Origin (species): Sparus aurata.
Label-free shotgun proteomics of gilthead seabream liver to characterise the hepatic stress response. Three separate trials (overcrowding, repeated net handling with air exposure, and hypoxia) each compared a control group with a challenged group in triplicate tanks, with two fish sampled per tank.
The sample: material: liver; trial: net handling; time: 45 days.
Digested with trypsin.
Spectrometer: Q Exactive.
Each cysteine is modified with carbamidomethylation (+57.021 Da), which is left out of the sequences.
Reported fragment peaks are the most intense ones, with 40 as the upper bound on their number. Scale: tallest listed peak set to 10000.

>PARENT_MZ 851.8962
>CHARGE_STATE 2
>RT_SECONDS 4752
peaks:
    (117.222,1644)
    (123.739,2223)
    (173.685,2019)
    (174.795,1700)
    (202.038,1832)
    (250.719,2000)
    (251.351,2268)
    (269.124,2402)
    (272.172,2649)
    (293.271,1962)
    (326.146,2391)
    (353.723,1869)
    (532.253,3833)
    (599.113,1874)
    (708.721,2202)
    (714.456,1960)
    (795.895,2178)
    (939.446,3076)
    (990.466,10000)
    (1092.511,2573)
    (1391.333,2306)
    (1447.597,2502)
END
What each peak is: y2 +PR 272.172, y4 +ME 532.253, y8 990.466, b4-H2O 269.124, b5-H2O 326.146
ID: GATGGPGNTPVFDMEPR
Certainty: 0.60
Lower-ranked matches: none
Neutral mass: 1701.778 Da